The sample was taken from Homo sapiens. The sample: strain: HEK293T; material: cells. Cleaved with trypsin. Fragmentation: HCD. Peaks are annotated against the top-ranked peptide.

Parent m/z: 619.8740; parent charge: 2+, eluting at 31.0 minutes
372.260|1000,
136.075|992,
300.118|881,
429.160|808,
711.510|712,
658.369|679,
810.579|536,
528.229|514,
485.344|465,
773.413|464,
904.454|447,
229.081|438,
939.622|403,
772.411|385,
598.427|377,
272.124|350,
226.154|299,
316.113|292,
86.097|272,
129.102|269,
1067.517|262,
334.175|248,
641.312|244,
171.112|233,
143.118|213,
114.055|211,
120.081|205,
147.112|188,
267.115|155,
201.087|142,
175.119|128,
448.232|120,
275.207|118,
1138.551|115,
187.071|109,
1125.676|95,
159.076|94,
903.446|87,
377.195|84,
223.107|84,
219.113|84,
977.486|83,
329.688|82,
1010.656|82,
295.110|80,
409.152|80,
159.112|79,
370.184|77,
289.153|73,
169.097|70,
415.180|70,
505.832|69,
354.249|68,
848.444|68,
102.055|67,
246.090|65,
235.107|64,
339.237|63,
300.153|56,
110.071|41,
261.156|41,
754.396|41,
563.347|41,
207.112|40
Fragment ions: 147.112 [y1], 275.207 [y2], 372.260 [y3], 485.344 [y4], 598.427 [y5], 711.510 [y6], 810.579 [y7], 939.622 [y8], 1010.656 [y9], 505.832 [y9++], 1125.676 [y10], 563.347 [y10++], 114.055 [b1], 229.081 [b2], 300.118 [b3], 429.160 [b4], 528.229 [b5], 641.312 [b6], 754.396 [b7], 129.102 [y1-H2O], 354.249 [y3-H2O], 201.087 [a2], 272.124 [a3], 159.076 [internal DA-CO], 187.071 [internal DA], 226.154 [internal PK], 300.153 [internal AEV], 316.113 [internal DAE], 339.237 [internal LPK], 415.180 [internal DAEV], 86.097 [immonium L/I], 102.055 [immonium E]
Leading candidate: [Acetyl]-ADAEVIILPKK, 0.99
Formula: C57H99N13O17
Monoisotopic mass: 1237.7282 Da
Error: +4.2 ppm
Species: Homo sapiens
Residues whose order the peaks leave open: none
Further peaks fit a co-eluting peptide: VAYMNPIAMAR, charge 2, m/z 618.81; its peaks: 171.112 [b2], 175.119 [y1], 334.175 [b3], 377.195 [y3], 448.232 [y4], 658.369 [y6], 772.411 [y7], 903.446 [y8]